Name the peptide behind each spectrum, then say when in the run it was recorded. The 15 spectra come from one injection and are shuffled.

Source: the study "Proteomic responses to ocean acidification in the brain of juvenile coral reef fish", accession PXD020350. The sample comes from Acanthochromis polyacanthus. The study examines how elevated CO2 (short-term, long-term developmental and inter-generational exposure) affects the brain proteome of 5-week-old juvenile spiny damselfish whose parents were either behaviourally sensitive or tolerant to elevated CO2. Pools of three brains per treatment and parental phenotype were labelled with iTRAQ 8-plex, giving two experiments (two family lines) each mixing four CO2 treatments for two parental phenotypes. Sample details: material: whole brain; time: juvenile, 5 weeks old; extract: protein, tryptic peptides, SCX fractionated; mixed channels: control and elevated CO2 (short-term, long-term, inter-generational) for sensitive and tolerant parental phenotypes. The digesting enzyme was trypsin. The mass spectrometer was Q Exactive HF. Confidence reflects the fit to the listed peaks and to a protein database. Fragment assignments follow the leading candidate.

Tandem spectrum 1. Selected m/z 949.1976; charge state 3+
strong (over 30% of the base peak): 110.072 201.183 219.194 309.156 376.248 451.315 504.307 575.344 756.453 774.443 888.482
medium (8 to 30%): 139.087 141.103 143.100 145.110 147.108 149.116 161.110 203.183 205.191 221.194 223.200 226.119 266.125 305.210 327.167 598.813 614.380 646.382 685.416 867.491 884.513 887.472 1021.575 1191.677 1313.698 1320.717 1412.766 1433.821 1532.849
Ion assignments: 888.482: b6, 110.072: imm. H, 376.248: b1, 756.453: y4, 451.315: y1, 309.156: PQT-H2O internal, 504.307: b2, 774.443: b5, 575.344: b3, 614.380: y2, 685.416: y3, 646.382: b4, 1021.575: y6, 884.513: y5, 226.119: PQ internal, 327.167: PQT internal, 305.210: tag ion, 1191.677: y8, 266.125: HQ internal, 867.491: y5-NH3, 1320.717: y9, 1412.766: b11, 1313.698: b10
ID: [iTRAQ8plex]-AQAAQNPQTVVIEGLHQAAYK[iTRAQ8plex], 99%
RT: 27.4 min

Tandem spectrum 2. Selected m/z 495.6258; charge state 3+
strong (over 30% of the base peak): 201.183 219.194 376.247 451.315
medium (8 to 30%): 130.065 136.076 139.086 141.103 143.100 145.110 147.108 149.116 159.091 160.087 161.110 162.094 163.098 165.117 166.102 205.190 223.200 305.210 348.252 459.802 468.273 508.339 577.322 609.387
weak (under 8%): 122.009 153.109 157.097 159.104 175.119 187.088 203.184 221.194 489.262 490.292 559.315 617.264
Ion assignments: 376.247: b1, 451.315: y1, 159.091: imm. W, 305.210: tag ion, 508.339: y2, 577.322: b3, 348.252: a1, 609.387: y3, 490.292: b2, 559.315: b3-H2O
ID: [iTRAQ8plex]-ANSWLTGK[iTRAQ8plex], 99%
RT: 21.9 min

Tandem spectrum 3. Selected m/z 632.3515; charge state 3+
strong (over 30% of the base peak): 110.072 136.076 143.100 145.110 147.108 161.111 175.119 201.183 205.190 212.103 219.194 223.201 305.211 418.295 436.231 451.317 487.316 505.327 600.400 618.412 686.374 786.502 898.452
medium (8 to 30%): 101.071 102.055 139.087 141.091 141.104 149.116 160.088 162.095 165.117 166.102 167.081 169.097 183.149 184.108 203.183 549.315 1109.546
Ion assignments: 618.412: b3, 110.072: imm. H, 418.295: b1, 212.103: PN internal, 686.374: y6, 898.452: y8, 436.231: y4, 175.119: y1, 505.327: b2, 305.211: tag ion, 487.316: b2-H2O, 786.502: b5, 600.400: b3-H2O, 141.104: PA-CO internal, 1109.546: y10, 549.315: y5, 184.108: PN-CO internal, 169.097: PA internal
ID: [iTRAQ8plex]-ISLPAPNPDHIGGFR, 99%
RT: 26.4 min

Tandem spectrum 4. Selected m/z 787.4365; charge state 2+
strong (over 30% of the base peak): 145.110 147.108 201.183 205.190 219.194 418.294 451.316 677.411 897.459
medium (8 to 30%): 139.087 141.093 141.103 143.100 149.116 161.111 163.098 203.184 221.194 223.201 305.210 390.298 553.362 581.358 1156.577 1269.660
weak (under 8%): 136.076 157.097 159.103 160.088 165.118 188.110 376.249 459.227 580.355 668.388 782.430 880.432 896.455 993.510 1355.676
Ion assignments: 677.411: y3, 418.294: b1, 897.459: b5, 451.316: y1, 305.210: tag ion, 581.358: b2, 390.298: a1, 553.362: a2, 1156.577: y7, 782.430: b4, 993.510: y6, 668.388: b3, 136.076: imm. Y, 880.432: b5-NH3, 580.355: y2
ID: [iTRAQ8plex]-LYSNDPEK[iTRAQ8plex], 99%
RT: 15.9 min

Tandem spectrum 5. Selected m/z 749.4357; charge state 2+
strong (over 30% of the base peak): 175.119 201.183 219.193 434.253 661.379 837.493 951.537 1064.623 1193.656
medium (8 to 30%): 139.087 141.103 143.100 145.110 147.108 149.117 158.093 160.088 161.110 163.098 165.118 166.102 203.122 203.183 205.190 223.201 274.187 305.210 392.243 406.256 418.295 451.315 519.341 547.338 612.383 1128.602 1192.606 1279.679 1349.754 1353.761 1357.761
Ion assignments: 434.253: b1, 175.119: y1, 837.493: y8, 1064.623: y10, 661.379: b3, 951.537: y9, 547.338: b2, 305.210: tag ion, 274.187: y2, 612.383: y6, 406.256: a1, 519.341: a2, 158.093: y1-NH3
ID: [iTRAQ8plex]-EINPQGPIAVR, 99%
RT: 20.8 min

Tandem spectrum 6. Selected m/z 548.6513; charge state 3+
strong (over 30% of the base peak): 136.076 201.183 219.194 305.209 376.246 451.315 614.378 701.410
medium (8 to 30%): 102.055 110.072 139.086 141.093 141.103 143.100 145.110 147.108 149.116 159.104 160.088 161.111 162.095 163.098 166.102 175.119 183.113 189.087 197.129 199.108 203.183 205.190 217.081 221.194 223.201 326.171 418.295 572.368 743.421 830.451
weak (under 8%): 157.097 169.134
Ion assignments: 376.246: b1, 451.315: y1, 701.410: b4, 136.076: imm. Y, 614.378: y2, 305.209: tag ion, 572.368: b3, 102.055: imm. E, 830.451: y4, 326.171: PVE internal, 197.129: PV internal, 189.087: SE-CO internal, 217.081: SE internal, 743.421: y3, 169.134: PV-CO internal
ID: [iTRAQ8plex]-APVEISEYK[iTRAQ8plex], 99%
RT: 21.3 min

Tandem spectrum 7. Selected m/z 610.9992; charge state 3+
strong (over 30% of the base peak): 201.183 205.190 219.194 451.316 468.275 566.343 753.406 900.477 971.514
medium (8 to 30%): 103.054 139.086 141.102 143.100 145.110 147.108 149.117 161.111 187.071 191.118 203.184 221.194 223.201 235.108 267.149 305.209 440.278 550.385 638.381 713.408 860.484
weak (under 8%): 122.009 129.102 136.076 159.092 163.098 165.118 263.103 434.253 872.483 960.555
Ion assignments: 753.406: b4, 451.316: y1, 566.343: y2, 468.275: b1, 971.514: b6, 900.477: b5, 305.209: tag ion, 713.408: y3, 638.381: b3, 860.484: y4, 235.108: DF-CO internal, 187.071: AD internal, 440.278: a1, 136.076: imm. Y, 263.103: DF internal, 872.483: a5
ID: [iTRAQ8plex]-YVADFAFFDK[iTRAQ8plex], 99%
RT: 35.7 min

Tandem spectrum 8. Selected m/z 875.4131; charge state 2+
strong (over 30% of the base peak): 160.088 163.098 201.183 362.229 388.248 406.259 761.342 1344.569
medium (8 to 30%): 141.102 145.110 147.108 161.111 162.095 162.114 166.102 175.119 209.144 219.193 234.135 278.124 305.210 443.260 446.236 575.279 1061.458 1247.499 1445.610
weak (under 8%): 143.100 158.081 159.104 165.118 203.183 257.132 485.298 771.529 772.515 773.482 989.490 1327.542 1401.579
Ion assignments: 1344.569: y13, 406.259: b1, 761.342: y7, 175.119: y1, 1061.458: y10, 446.236: y4, 575.279: y5, 485.298: b2-H2O, 989.490: b7, 1327.542: y13-NH3
ID: [iTRAQ8plex]-TPGEGQDGEEAAER, 99%
RT: 10.1 min

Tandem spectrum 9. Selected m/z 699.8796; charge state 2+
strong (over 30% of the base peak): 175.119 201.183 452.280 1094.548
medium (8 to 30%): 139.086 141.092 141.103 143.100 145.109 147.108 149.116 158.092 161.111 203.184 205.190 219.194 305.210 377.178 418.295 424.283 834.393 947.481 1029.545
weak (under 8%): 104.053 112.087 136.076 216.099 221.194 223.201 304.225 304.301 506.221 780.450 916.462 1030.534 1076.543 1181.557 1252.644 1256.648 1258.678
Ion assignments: 175.119: y1, 452.280: b1, 947.481: y8, 377.178: y3, 834.393: y7, 305.210: tag ion, 158.092: y1-NH3, 424.283: a1, 112.087: imm. R-NH3, 780.450: b4, 506.221: y4
ID: [iTRAQ8plex]-FLSQIESDR, 99%
RT: 28.0 min

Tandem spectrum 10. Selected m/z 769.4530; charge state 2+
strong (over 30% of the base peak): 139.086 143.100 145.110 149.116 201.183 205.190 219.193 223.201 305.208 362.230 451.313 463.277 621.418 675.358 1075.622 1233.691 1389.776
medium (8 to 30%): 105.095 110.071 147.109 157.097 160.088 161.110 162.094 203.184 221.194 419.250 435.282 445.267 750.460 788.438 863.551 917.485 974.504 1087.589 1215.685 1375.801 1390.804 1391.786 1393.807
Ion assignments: 451.313: y1, 305.208: tag ion, 463.277: b2, 675.358: b4, 362.230: b1, 1075.622: y7, 621.418: y3, 863.551: y5, 1087.589: b8, 917.485: b6, 445.267: b2-H2O, 435.282: a2, 974.504: b7, 788.438: b5, 750.460: y4
ID: [iTRAQ8plex]-GTPDLEGLK[iTRAQ8plex], 99%
RT: 21.0 min

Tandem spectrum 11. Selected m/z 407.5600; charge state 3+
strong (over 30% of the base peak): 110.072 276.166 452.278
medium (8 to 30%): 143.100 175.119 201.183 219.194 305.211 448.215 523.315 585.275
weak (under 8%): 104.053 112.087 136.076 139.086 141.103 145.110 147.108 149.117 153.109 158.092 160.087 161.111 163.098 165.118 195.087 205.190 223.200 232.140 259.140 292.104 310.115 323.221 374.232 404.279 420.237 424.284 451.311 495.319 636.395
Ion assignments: 110.072: imm. H, 276.166: y2, 452.278: b1, 523.315: b2, 175.119: y1, 448.215: y4, 305.211: tag ion, 585.275: y5, 310.115: HGD internal, 158.092: y1-NH3, 195.087: HG internal, 495.319: a2, 424.284: a1, 259.140: y2-NH3, 112.087: imm. R-NH3, 636.395: b3
ID: [iTRAQ8plex]-FAIHGDTR, 99%
RT: 11.8 min

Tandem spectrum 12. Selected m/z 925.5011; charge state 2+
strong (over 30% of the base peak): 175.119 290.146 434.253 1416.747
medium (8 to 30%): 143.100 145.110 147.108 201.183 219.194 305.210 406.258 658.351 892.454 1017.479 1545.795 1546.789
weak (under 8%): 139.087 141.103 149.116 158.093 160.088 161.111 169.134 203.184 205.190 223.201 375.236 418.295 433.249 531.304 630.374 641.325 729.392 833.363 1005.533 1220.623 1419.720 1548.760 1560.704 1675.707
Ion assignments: 434.253: b1, 175.119: y1, 1416.747: y13, 658.351: y6, 406.258: a1, 892.454: y8, 305.210: tag ion, 729.392: y7, 1220.623: y11, 1005.533: y9, 375.236: y3, 641.325: y6-NH3, 630.374: b3, 158.093: y1-NH3, 531.304: b2
ID: [iTRAQ8plex]-EPVSQLYAPGETVR, 99%
RT: 23.5 min

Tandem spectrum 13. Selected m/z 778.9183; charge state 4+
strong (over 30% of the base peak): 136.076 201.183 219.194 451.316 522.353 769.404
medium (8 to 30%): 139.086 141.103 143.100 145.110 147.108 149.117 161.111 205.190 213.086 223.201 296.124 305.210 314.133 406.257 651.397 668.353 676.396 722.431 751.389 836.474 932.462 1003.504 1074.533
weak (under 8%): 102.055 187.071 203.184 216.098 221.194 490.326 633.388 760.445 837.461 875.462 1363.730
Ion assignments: 136.076: imm. Y, 522.353: y2, 451.316: y1, 769.404: b4, 651.397: y3, 668.353: b3, 751.389: b4-H2O, 1003.504: b6, 932.462: b5, 305.210: tag ion, 314.133: PDT internal, 722.431: y4, 836.474: y5, 406.257: b1, 213.086: PD internal, 1074.533: b7, 296.124: PDT-H2O internal, 187.071: GE internal, 216.098: TN internal, 102.055: imm. E, 1363.730: y10, 490.326: GK[iTRAQ8plex] internal, 875.462: b11++, 633.388: y3-H2O
ID: [iTRAQ8plex]-TFDTYAAGEGK[iTRAQ8plex]PDTLTNAEAK[iTRAQ8plex], 99%
RT: 22.8 min

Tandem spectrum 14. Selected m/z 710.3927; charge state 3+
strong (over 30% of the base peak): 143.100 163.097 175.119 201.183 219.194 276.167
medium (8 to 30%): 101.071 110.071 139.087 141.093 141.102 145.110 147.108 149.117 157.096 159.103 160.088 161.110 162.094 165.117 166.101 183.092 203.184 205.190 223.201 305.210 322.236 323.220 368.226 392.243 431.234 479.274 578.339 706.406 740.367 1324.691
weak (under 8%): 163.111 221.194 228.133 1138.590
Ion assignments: 276.167: y2, 175.119: y1, 706.406: b4, 305.210: tag ion, 578.339: b3, 392.243: b1, 1324.691: y9, 101.071: imm. Q, 479.274: b2, 1138.590: y7
ID: [iTRAQ8plex]-SSVQVSVEEGK[iTRAQ8plex]DTR, 99%
RT: 14.9 min

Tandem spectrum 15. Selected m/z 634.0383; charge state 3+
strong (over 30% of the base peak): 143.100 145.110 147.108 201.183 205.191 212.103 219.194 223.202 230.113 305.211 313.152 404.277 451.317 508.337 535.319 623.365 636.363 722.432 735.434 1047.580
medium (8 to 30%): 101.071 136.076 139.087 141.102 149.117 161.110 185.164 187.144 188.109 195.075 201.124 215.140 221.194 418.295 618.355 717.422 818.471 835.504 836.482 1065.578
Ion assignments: 623.365: y3, 508.337: y2, 404.277: b1, 735.434: b4, 722.432: y4, 451.317: y1, 636.363: b3, 212.103: TQ-H2O internal, 1047.580: b7-H2O, 535.319: b2, 230.113: TQ internal, 305.211: tag ion, 618.355: b3-H2O, 836.482: b5, 101.071: imm. Q, 1065.578: b7, 215.140: TL internal, 717.422: b4-H2O, 187.144: TL-CO internal, 835.504: y5, 818.471: b5-H2O, 201.124: TV internal
ID: [iTRAQ8plex]-VMTVTQTLVDGK[iTRAQ8plex], 99%
RT: 30.6 min